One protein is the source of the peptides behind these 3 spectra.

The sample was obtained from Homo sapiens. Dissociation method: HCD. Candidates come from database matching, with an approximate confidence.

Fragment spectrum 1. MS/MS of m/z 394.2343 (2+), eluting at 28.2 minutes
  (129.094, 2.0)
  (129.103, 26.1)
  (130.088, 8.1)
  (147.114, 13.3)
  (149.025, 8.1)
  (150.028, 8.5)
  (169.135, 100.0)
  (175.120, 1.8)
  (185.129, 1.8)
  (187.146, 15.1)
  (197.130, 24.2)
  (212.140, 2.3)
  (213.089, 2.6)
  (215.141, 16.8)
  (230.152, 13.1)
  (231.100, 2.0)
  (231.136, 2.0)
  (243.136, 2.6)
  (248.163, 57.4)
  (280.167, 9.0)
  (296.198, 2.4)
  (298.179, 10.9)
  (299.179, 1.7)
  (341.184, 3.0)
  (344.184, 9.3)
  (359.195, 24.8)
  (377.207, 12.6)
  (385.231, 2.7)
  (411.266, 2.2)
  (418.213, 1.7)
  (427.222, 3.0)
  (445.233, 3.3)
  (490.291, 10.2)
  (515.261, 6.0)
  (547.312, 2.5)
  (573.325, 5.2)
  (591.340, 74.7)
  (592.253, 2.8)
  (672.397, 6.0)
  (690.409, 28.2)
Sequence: PVTLETK
Confidence: 99%
Close rivals: none found
Peaks accounted for:
* 129.10 = y1-H2O
* 130.09 = y1-NH3
* 147.11 = y1
* 169.14 = a2
* 187.15 = internal TL-CO
* 197.13 = b2
* 213.09 = internal ET-H2O
* 215.14 = internal TL
* 230.15 = y2-H2O
* 231.10 = internal ET
* 231.14 = y2-NH3
* 243.14 = internal LE
* 248.16 = y2
* 280.17 = b3-H2O
* 298.18 = b3
* 344.18 = internal TLE
* 359.20 = y3-H2O
* 377.21 = y3
* 385.23 = prec-H2O++
* 411.27 = b4
* 445.23 = internal TLET
* 490.29 = y4
* 573.33 = y5-H2O
* 591.34 = y5
* 672.40 = y6-H2O
* 690.41 = y6

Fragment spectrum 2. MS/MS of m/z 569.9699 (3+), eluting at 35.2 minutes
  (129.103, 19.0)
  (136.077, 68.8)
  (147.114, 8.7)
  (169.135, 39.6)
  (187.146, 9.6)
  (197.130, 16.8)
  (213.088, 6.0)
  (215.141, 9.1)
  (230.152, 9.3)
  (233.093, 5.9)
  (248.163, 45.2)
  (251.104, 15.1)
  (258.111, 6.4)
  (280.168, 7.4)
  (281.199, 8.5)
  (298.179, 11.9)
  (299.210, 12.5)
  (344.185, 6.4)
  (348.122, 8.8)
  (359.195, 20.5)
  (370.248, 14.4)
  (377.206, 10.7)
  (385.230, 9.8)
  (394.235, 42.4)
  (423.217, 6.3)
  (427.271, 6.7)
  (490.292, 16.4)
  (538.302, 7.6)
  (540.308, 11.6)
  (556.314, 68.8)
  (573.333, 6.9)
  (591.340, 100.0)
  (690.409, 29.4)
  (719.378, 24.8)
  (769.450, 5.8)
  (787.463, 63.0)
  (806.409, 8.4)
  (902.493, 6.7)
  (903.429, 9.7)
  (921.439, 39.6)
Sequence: KAVAGEYSDPVTLETK
Confidence: 99%
Close rivals: none found
Peaks accounted for:
* 129.10 = y1-H2O
* 136.08 = imm. Y
* 147.11 = y1
* 169.14 = internal PV-CO
* 187.15 = internal TL-CO
* 197.13 = internal PV
* 213.09 = internal DP
* 215.14 = internal TL
* 230.15 = y2-H2O
* 233.09 = internal YS-H2O
* 248.16 = y2
* 251.10 = internal YS
* 258.11 = internal AGE
* 280.17 = internal PVT-H2O
* 281.20 = b3-H2O
* 298.18 = internal PVT
* 299.21 = b3
* 344.19 = internal TLE
* 359.20 = y3-H2O
* 370.25 = b4
* 377.21 = y3
* 385.23 = y7-H2O++
* 394.24 = y7++
* 427.27 = b5
* 490.29 = y4
* 538.30 = b6-H2O
* 540.31 = internal PVTLE
* 556.31 = b6
* 573.33 = y5-H2O
* 591.34 = y5
* 690.41 = y6
* 719.38 = b7
* 769.45 = y7-H2O
* 787.46 = y7
* 806.41 = b8
* 902.49 = y8
* 903.43 = b9-H2O
* 921.44 = b9

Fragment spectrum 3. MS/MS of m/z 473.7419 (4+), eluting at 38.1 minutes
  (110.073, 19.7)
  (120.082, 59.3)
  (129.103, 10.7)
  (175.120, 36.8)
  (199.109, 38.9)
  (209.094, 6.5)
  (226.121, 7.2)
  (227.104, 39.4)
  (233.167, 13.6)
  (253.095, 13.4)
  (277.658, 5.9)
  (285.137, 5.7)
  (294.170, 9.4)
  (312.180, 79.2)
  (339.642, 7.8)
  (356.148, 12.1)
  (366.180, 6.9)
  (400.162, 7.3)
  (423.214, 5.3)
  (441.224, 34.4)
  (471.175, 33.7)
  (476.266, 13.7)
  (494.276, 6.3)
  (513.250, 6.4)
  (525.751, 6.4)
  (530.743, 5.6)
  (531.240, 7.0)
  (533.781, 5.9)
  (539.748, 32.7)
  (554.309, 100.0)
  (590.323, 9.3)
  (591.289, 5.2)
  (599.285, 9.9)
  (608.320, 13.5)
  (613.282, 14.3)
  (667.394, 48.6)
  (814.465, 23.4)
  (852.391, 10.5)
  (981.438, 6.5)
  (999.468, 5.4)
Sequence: PEEDNKIDHFILEHR
Confidence: 99%
Close rivals: none found
Peaks accounted for:
* 110.07 = imm. H
* 120.08 = imm. F
* 175.12 = y1
* 199.11 = a2
* 209.09 = b2-H2O
* 227.10 = b2
* 253.10 = internal DH
* 277.66 = y4++
* 285.14 = internal HF
* 294.17 = y2-H2O
* 312.18 = y2
* 356.15 = b3
* 366.18 = internal IDH
* 400.16 = internal DHF
* 423.21 = y3-H2O
* 441.22 = y3
* 471.18 = b4
* 476.27 = y7++
* 494.28 = internal KIDH
* 513.25 = internal IDHF
* 530.74 = b9-H2O++
* 531.24 = b9-NH3++
* 533.78 = y8++
* 539.75 = b9++
* 554.31 = y4
* 590.32 = y9++
* 613.28 = b10++
* 667.39 = y5
* 814.47 = y6

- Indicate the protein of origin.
  FSD1-like protein (FSD1L, Q9BXM9).

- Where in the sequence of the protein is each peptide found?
  PEEDNKIDHFILEHR (221-235), KAVAGEYSDPVTLETK (283-298), PVTLETK (292-298).

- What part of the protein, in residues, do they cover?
  Residues covered: 31; residues in the protein: 530; coverage: 6%.